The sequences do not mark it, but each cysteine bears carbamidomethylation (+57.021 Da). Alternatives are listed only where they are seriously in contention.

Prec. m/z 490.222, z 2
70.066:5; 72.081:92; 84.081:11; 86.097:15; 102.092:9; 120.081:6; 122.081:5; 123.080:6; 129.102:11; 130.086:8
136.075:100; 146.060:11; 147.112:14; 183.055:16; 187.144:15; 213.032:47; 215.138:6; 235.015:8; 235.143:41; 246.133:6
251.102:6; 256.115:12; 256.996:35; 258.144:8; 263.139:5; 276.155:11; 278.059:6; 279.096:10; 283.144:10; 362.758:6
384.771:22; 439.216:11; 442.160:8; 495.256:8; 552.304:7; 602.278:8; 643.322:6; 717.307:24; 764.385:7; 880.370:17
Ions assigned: 147.112 = y1, 276.155 = y2, 439.216 = y3, 602.278 = y4, 717.307 = y5, 880.370 = y6, 263.139 = b2, 129.102 = y1-18, 130.086 = y1-17, 258.144 = y2-18, 235.143 = a2, 251.102 = int(YD-28), 279.096 = int(YD), 442.160 = int(YDY), 72.081 = immonium V, 84.081 = immonium K-17, 136.075 = immonium Y
Putative IDs: {"VYDYYEK": "very high, 99%"}
Modifications: none
Chemical formula: C47H62N8O15
Matched intensity: 59%
Bonds covered: 6 of 6
From protein: Alpha-2-macroglobulin-P (A2m, Q6GQT1)
Protein positions: 1449-1455
Organism: Mus musculus
Observed mass: 978.429 Da

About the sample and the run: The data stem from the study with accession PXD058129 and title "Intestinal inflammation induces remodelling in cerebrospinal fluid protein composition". organism=Mus musculus. Sample details: material: cerebrospinal fluid; extract: ENRICH-iST bead enrichment. The sample was digested using trypsin. The spectra were recorded on Q Exactive.